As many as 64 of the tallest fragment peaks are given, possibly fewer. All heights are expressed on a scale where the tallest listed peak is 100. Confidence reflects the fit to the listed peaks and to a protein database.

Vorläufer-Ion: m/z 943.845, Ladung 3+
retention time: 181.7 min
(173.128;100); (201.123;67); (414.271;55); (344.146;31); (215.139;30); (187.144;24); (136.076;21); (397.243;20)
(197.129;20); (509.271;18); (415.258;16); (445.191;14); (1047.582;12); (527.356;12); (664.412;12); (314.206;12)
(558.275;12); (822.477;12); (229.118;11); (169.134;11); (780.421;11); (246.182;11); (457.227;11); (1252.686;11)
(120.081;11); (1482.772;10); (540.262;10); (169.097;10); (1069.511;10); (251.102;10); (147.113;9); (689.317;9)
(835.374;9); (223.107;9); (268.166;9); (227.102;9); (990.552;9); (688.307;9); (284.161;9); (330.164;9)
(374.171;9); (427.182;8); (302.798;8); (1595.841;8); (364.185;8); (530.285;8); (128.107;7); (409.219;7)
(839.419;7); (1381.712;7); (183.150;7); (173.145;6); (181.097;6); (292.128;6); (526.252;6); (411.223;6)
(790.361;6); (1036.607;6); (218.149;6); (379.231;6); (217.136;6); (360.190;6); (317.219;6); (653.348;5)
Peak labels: a2 173.128 | b2 201.123 | y4 414.271 | internal LDD 344.146 | internal IT 215.139 | internal IT-CO 187.144 | Y immonium 136.076 | b4-H2O 397.243 | internal IT-H2O 197.129 | b4 415.258 | internal TLDD 445.191 | y5 527.356 | y6 664.412 | b3 314.206 | y8 822.477 | internal LD 229.118 | y2 246.182 | internal LDDL 457.227 | y12 1252.686 | y14 1482.772 | internal PA 169.097 | internal SY 251.102 | y1 147.113 | internal SY-CO 223.107 | internal PAV 268.166 | internal TLD 330.164 | y15 1595.841 | internal ISY 364.185 | internal LSAH 409.219 | y13 1381.712 | y10 1036.607 | y3 317.219
Match: SIITLDDLISYLTESETLSAHLPAVK
Assignment confidence: high, 99%
Modified residues: none
Molecular formula: C127H209N29O43
Bond coverage: 15 of 25
Protein's organism: Proteus mirabilis
Measured neutral mass: 2828.513 Da
Cleavage: one end was not made by the enzyme
Order not fixed by the main ion series: S1-I2, L5-Y11, S15-E16, T17-L18, S19-A20

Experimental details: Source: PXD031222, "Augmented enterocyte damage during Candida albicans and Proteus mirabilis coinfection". The study's record names Candida albicans and Proteus mirabilis HI4320. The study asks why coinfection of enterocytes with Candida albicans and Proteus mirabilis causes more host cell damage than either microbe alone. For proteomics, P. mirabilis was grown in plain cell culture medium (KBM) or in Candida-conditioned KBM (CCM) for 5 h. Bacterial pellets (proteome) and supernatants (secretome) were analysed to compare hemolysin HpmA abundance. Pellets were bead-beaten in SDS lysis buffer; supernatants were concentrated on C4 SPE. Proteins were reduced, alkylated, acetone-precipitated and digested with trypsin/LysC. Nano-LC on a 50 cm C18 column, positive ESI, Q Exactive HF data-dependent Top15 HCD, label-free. The sample: strain: HI4320; medium: KBM cell culture medium; treatment: none (unconditioned medium); time: 5 h. The proteins were cleaved with trypsin. Note that the instrument was Q Exactive HF.